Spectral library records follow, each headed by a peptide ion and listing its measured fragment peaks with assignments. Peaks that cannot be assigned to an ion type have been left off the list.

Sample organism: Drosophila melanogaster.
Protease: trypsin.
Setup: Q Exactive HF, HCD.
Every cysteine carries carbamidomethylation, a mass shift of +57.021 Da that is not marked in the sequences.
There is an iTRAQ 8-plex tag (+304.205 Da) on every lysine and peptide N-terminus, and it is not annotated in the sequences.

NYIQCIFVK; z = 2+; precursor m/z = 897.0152
101.070; I=39 [Imm-Q]
136.074; I=26 [Imm-Y]
305.207; I=30 [intact tag]
419.250; I=78 [b1]
451.312; I=100 [y1]
554.314; I=26 [a2]
582.314; I=60 [b2]
695.388; I=30 [b3]
697.444; I=12 [y3]
823.448; I=14 [b4]
983.474; I=11 [b5]
Reliability: very strong, 99%